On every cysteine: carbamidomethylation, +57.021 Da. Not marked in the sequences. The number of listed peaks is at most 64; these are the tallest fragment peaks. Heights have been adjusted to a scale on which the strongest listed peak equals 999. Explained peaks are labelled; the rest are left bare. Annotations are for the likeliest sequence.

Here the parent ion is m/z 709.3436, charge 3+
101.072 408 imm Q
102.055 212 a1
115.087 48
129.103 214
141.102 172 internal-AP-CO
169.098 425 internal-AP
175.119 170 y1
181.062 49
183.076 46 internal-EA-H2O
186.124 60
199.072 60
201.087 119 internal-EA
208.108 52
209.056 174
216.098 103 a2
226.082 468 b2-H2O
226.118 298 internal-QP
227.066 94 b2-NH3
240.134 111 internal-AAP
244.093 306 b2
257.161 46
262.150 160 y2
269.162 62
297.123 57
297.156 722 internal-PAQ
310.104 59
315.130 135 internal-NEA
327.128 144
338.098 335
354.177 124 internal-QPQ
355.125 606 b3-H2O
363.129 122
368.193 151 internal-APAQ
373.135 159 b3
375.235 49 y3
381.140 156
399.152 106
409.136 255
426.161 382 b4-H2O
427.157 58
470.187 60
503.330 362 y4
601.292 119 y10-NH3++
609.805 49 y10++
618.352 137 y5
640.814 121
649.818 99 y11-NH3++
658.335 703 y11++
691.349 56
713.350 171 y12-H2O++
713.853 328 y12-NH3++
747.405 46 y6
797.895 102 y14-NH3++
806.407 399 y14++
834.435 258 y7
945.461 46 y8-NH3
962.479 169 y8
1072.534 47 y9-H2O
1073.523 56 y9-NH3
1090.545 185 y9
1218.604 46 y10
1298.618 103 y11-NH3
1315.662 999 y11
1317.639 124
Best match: ENEAAPAQPQQQSEDKISR, probability 0.99
Modified residues: none
Molecular formula: C86H140N28O35
Theoretical neutral mass: 2125.0036 Da
Mass error: +2.5 ppm
Matched intensity: 80%
Backbone bonds with an ion: 14 of 18
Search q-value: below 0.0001
Neutral mass: 2125.009 Da
Stretches of unproven order: E1-N2, P6-Q8

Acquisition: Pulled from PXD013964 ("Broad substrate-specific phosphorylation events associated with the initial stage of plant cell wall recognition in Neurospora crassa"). Species sampled: Neurospora crassa. Peptides were produced with trypsin as the protease. The peptides were measured on Q Exactive.